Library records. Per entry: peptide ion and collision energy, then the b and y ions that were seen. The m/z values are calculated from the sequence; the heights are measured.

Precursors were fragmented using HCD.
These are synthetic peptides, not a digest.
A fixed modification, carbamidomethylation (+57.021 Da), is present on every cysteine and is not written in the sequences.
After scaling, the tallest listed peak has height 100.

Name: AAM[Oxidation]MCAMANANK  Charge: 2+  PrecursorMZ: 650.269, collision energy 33
[143.08, 25] <b2>
[147.11, 22] <y1>
[261.16, 34] <y2>
[290.12, 82] <b3>
[332.19, 25] <y3>
[421.16, 9] <b4>
[440.19, 5] <y8^2+>
[446.24, 37] <y4>
[517.27, 49] <y5>
[579.23, 17] <y10^2+>
[581.19, 6] <b5>
[614.75, 3] <y11^2+>
[648.31, 44] <y6>
[652.23, 8] <b6>
[719.35, 73] <y7>
[879.38, 100] <y8>
[1010.42, 88] <y9>
[1157.46, 6] <y10>

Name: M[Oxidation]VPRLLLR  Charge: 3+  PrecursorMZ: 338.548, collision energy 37
[175.12, 73] <y1>
[247.11, 1] <b2>
[288.20, 29] <y2>
[335.74, 9] <y5^2+>
[384.27, 100] <y6^2+>
[401.29, 32] <y3>
[433.80, 7] <y7^2+>
[514.37, 49] <y4>

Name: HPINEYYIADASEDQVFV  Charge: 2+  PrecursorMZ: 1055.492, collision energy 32
[235.12, 37] <b2>
[265.15, 39] <y2>
[348.20, 11] <b3>
[364.22, 3] <y3>
[462.25, 5] <b4>
[551.27, 31] <b9^2+>
[591.29, 15] <b5>
[608.79, 20] <b10^2+>
[644.30, 11] <b11^2+>
[687.82, 6] <b12^2+>
[736.35, 13] <y6>
[754.35, 41] <b6>
[809.85, 3] <b14^2+>
[917.42, 100] <b7>
[923.42, 5] <b16^2+>
[1030.50, 80] <b8>
[1101.54, 52] <b9>
[1216.56, 34] <b10>
[1287.60, 50] <b11>
[1356.63, 14] <y12>
[1374.63, 17] <b12>
[1503.68, 6] <b13>
[1618.70, 10] <b14>
[1746.76, 6] <b15>

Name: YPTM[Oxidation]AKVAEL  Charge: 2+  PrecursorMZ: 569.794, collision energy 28
[132.10, 11] <y1>
[261.12, 12] <b2>
[261.14, 3] <y2>
[332.18, 3] <y3>
[354.67, 1] <b6^2+>
[362.17, 4] <b3>
[389.21, 1] <y7^2+>
[404.21, 1] <b7^2+>
[439.73, 9] <b8^2+>
[439.74, 9] <y8^2+>
[488.26, 100] <y9^2+>
[504.25, 22] <b9^2+>
[509.21, 3] <b4>
[559.34, 4] <y5>
[580.24, 6] <b5>
[630.38, 10] <y6>
[708.34, 5] <b6>
[777.42, 11] <y7>
[807.41, 7] <b7>
[878.44, 34] <b8>
[878.47, 34] <y8>
[975.52, 7] <y9>
[1007.49, 7] <b9>

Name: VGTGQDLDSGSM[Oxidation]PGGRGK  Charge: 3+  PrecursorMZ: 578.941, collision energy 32
[147.11, 23] <y1>
[157.10, 15] <b2>
[204.13, 7] <y2>
[258.14, 9] <b3>
[286.17, 23] <y6^2+>
[359.69, 10] <y7^2+>
[443.22, 13] <b5>
[474.28, 8] <y5>
[475.23, 11] <y10^2+>
[532.74, 19] <y11^2+>
[571.33, 100] <y6>
[589.29, 10] <y12^2+>
[646.80, 24] <y13^2+>
[739.34, 35] <y15^2+>
[786.36, 22] <b8>
[789.86, 18] <y16^2+>
[818.37, 44] <y17^2+>
[949.45, 11] <y10>

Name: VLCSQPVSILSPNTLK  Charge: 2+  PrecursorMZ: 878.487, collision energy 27
[147.11, 2] <y1>
[213.16, 8] <b2>
[260.20, 1] <y2>
[361.24, 1] <y3>
[373.19, 25] <b3>
[460.22, 5] <b4>
[475.29, 1] <y4>
[572.34, 22] <y5>
[584.85, 3] <y11^2+>
[588.28, 17] <b5>
[648.88, 1] <y12^2+>
[659.37, 21] <y6>
[685.33, 2] <b6>
[772.46, 16] <y7>
[784.40, 3] <b7>
[828.95, 1] <y15^2+>
[871.43, 1] <b8>
[885.54, 7] <y8>
[972.57, 17] <y9>
[984.52, 1] <b9>
[1071.64, 4] <y10>
[1097.60, 1] <b10>
[1168.69, 100] <y11>
[1184.63, 1] <b11>
[1296.75, 4] <y12>
[1383.78, 10] <y13>
[1543.81, 3] <y14>

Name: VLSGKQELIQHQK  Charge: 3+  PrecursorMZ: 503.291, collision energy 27
[147.11, 2] <y1>
[213.16, 13] <b2>
[275.17, 2] <y2>
[300.19, 1] <b3>
[327.19, 1] <y5^2+>
[371.71, 1] <b7^2+>
[383.73, 1] <y6^2+>
[412.23, 3] <y3>
[428.25, 1] <b8^2+>
[512.28, 1] <y8^2+>
[540.29, 6] <y4>
[576.33, 2] <y9^2+>
[604.84, 5] <y10^2+>
[617.35, 1] <b11^2+>
[648.36, 100] <y11^2+>
[653.37, 6] <y5>
[681.38, 1] <b12^2+>
[704.90, 26] <y12^2+>
[742.41, 2] <b7>
[766.46, 2] <y6>
[855.49, 2] <b8>
[895.50, 2] <y7>
[1023.56, 2] <y8>

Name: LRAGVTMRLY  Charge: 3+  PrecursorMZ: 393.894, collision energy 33
[182.08, 32] <y1>
[270.19, 13] <b2>
[295.17, 6] <y2>
[341.23, 7] <b3>
[398.25, 90] <b4>
[443.26, 19] <b8^2+>
[451.27, 46] <y3>
[497.32, 52] <b5>
[582.31, 100] <y4>
[598.37, 6] <b6>
[683.35, 57] <y5>
[729.41, 8] <b7>

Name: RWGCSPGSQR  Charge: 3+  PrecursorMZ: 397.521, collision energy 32
[175.12, 25] <y1>
[200.61, 1] <b3^2+>
[272.65, 42] <y5^2+>
[280.62, 1] <b4^2+>
[303.18, 4] <y2>
[316.16, 1] <y6^2+>
[343.19, 7] <b2>
[390.21, 17] <y3>
[400.21, 29] <b3>
[447.23, 87] <y4>
[544.28, 100] <y5>
[560.24, 32] <b4>
[631.32, 9] <y6>
[647.27, 16] <b5>